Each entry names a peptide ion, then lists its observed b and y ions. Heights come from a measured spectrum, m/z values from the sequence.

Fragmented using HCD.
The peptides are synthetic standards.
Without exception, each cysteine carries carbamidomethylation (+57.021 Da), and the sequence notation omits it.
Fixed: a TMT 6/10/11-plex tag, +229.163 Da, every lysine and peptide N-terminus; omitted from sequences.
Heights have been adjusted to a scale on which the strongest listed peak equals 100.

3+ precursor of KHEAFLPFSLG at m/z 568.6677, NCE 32
189.123: 7 (y2)
276.155: 1 (y3)
427.268: 3 (b3²⁺)
462.787: 6 (b4²⁺)
520.277: 1 (y5)
536.321: 33 (b5²⁺)
592.863: 100 (b6²⁺)
641.390: 6 (b7²⁺)
714.924: 13 (b8²⁺)
758.440: 7 (b9²⁺)
1071.635: 1 (b5)
1184.719: 3 (b6)

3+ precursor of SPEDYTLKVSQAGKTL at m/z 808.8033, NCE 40
132.102: 1 (y1)
317.202: 100 (b1)
543.298: 14 (b3)
590.407: 7 (y3)
647.429: 28 (y4)
658.325: 78 (b4)
695.445: 7 (y9²⁺)
696.892: 34 (b8²⁺)
718.466: 26 (y5)
746.427: 9 (b9²⁺)
751.987: 6 (y10²⁺)
789.943: 5 (b10²⁺)
821.388: 12 (b5)
846.525: 9 (y6)
853.972: 5 (b11²⁺)
884.043: 12 (y12²⁺)
889.490: 3 (b12²⁺)
922.436: 15 (b6)
933.557: 38 (y7)
941.556: 2 (y13²⁺)
1032.625: 18 (y8)
1035.520: 9 (b7)
1054.604: 8 (y15²⁺)
1392.777: 2 (b8)

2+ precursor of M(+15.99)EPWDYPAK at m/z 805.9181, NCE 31
376.276: 18 (y1)
377.206: 12 (b1)
447.313: 2 (y2)
506.248: 25 (b2)
544.366: 47 (y3)
553.298: 2 (y7²⁺)
603.301: 1 (b3)
707.429: 100 (y4)
789.380: 2 (b4)
822.456: 10 (y5)
904.407: 46 (b5)
1008.535: 2 (y6)
1067.471: 9 (b6)
1105.588: 49 (y7)
1234.631: 7 (y8)

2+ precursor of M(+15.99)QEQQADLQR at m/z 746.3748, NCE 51
175.119: 100 (y1)
303.178: 13 (y2)
377.206: 7 (b1)
416.262: 79 (y3)
505.264: 4 (b2)
531.289: 8 (y4)
602.326: 4 (y5)
634.307: 3 (b3)
730.384: 3 (y6)
762.365: 3 (b4)
858.443: 6 (y7)
1115.544: 2 (y9)

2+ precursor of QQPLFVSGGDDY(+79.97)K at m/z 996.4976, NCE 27
358.229: 40 (b1)
376.276: 18 (y1)
486.287: 100 (b2)
619.305: 45 (y2)
696.424: 26 (b4)
734.332: 32 (y3)
753.858: 5 (y11²⁺)
817.887: 8 (y12²⁺)
843.493: 30 (b5)
849.359: 4 (y4)
906.381: 7 (y5)
942.561: 35 (b6)
963.402: 18 (y6)
1029.593: 17 (b7)
1050.434: 43 (y7)
1086.615: 5 (b8)
1149.503: 22 (y8)
1258.663: 21 (b10)
1296.571: 12 (y9)
1373.690: 25 (b11)
1506.708: 49 (y11)
1616.719: 4 (b12)

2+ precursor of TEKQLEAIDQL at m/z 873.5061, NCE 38
132.102: 1 (y1)
260.160: 2 (y2)
331.218: 5 (b1)
375.187: 2 (y3)
460.260: 7 (b2)
529.834: 21 (b5²⁺)
594.355: 100 (b6²⁺)
629.874: 89 (b7²⁺)
686.416: 26 (b8²⁺)
743.930: 99 (b9²⁺)
807.959: 13 (b10²⁺)
945.577: 6 (b4)
1058.661: 4 (b5)
1187.704: 9 (b6)
1258.741: 7 (b7)
1371.825: 2 (b8)
1486.852: 3 (b9)